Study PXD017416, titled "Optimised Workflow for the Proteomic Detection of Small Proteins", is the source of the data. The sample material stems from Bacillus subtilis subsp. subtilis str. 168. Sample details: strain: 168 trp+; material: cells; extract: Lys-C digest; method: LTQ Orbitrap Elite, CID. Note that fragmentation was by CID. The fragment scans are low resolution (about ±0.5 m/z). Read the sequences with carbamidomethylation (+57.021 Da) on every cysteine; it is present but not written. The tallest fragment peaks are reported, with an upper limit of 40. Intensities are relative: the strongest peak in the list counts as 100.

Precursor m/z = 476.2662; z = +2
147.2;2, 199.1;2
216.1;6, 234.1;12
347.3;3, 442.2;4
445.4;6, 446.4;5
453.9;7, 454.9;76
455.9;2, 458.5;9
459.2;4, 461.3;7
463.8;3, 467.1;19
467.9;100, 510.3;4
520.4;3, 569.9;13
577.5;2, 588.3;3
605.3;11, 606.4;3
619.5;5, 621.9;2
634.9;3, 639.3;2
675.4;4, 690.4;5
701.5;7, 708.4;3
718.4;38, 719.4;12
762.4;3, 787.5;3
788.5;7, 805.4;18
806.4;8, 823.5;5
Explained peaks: 147.2 y1, 216.1 y2-H2O, 234.1 y2, 347.3 y3, 442.2 b3, 467.1 p-H2O(2+), 510.3 y4, 588.3 b4-NH3, 605.3 b4, 606.4 b4 isotope, 639.3 y5, 718.4 b5, 719.4 b5 isotope, 787.5 b6-H2O, 805.4 b6, 806.4 b6 isotope
Best match: (carb)-IREYISK (high)
Modified residues: carbamylation on the N-terminus
Molecular formula: C42H70N12O13
Precursor error: -0.7 ppm
Matched intensity: 34%
Backbone bonds with an ion: 5 of 6
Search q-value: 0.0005
Protein match: Small ribosomal subunit protein uS3 (rpsC, P21465)
Taxon: Bacillus subtilis
Observed mass: 950.518 Da